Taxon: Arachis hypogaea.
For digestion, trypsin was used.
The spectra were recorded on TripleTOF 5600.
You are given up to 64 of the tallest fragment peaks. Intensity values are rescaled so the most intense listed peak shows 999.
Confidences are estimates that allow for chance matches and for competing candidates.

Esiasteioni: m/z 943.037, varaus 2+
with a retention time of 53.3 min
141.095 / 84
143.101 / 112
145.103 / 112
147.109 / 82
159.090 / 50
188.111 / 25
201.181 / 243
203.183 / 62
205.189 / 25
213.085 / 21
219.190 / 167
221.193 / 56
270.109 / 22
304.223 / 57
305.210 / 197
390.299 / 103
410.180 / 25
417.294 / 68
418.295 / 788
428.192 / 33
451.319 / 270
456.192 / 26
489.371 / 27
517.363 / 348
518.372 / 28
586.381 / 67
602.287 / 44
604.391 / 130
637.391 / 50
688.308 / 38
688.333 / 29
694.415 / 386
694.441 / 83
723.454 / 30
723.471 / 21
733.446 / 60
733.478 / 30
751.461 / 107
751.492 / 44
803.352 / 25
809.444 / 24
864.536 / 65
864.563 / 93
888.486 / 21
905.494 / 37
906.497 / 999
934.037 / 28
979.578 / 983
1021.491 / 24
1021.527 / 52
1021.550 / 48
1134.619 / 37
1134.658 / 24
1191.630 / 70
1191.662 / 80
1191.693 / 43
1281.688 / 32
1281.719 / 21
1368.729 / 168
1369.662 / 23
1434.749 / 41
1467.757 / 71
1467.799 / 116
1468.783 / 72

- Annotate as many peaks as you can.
  imm(W) 159.090 | int. DP 213.085 | int. PDG 270.109 | tag ion 305.210 | a1 390.299 | b1 418.295 | y1 451.319 | a2 489.371 | b2 517.363 | b3-H2O 586.381 | b3 604.391 | y2 637.391 | y3 694.415 | a4 723.471 | b4-H2O 733.446 | b4 751.461 | y4 809.444 | b5 864.563 | y5-H2O 888.486 | y5 906.497 | precursor-H2O++ 934.037 | b6 979.578 | y6 1021.527 | y7 1134.619 | b8 1191.662 | y8 1281.688 | y9 1368.729 | b10 1434.749 | y10 1467.799

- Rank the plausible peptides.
  [iTRAQ8plex]-IVSFLDPDGWK[iTRAQ8plex]
Certainty: 99%

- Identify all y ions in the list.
  y1, y2, y3, y4, y5, y6, y7, y8, y9 and y10.